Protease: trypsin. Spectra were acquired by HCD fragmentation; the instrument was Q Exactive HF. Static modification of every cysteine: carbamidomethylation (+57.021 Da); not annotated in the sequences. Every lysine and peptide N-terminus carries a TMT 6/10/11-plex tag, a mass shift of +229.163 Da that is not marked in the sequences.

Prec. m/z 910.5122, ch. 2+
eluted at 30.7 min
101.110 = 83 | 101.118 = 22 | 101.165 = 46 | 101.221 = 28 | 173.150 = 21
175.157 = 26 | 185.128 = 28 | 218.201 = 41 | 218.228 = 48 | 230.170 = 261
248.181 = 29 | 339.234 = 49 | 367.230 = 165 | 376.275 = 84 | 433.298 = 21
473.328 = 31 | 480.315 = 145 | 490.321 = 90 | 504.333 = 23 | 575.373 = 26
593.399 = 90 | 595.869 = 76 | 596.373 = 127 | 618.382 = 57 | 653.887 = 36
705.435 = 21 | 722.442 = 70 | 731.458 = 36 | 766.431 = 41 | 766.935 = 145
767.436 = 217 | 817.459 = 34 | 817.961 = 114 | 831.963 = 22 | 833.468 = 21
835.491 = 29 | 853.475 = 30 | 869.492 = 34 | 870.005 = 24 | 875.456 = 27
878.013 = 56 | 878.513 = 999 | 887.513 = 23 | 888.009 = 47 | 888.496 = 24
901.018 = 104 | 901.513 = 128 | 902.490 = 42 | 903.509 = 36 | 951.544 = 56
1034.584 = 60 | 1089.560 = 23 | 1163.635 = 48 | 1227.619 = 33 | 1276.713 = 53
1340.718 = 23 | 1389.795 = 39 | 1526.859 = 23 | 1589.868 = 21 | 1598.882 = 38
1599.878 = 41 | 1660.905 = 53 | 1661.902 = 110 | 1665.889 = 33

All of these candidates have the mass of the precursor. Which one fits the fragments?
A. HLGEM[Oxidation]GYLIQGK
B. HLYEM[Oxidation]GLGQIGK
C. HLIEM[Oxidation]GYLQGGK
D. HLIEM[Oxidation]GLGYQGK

(C)
The number of matched b and y ions is 5 for A, 7 for B, 14 for C and 10 for D.

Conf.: very strong
Matched peaks:
  230.17 tag ion
  339.23 a1
  367.23 b1
  376.28 y1
  433.30 y2
  480.32 b2
  490.32 y3
  593.40 b3
  618.38 y4
  722.44 b4
  731.46 y5
  869.49 b5
  878.51 prec-CH4SO++
  901.51 prec-H2O++
  951.54 y7
  1034.58 y8-CH4SO
  1089.56 b7
  1163.64 y9-CH4SO
  1227.62 y9
  1276.71 y10-CH4SO
  1340.72 y10
  1389.80 y11-CH4SO